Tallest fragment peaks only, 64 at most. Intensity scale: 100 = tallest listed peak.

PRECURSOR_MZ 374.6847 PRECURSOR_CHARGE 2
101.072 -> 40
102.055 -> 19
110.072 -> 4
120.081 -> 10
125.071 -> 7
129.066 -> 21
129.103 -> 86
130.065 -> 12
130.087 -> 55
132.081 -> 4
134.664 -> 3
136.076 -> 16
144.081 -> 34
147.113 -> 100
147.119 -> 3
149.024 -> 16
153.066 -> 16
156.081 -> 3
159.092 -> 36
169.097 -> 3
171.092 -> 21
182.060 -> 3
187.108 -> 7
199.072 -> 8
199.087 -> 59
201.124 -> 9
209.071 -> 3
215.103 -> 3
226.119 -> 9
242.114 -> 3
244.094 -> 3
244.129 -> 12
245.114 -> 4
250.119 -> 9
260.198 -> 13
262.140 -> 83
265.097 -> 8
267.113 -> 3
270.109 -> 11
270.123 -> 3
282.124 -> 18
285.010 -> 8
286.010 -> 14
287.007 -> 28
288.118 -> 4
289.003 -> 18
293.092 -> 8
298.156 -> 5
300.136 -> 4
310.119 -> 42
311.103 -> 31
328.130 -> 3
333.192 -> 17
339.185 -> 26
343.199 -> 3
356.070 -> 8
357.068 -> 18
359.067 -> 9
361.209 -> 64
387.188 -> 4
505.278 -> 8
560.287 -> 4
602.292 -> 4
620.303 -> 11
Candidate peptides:
- GADTAWK [90%]
Calculated mass: 747.3552 Da | Intensity explained: 35% | Bonds covered: 4 of 6 | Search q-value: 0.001 | Protein: Large ribosomal subunit protein mL62 (Mrpl58, Q8R035) | Position in protein: 54-60 | Species: Mus musculus | Precursor neutral mass: 747.355 Da
Assignments: y1 = 147.113; y2 = 333.192; y4 = 505.278; y5 = 620.303; b2 = 129.066; b3 = 244.094; y1-18 = 129.103; y1-17 = 130.087; y5-18 = 602.292; a2 = 101.072; int(ADT-18) = 270.109; int(ADT) = 288.118; W immonium = 159.092

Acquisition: The sample under study is from Mus musculus. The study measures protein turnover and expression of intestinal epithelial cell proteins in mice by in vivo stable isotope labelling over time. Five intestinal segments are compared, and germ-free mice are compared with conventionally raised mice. Sample details: fraction: SAX fraction pH 3. Digestion: trypsin. These are HCD spectra.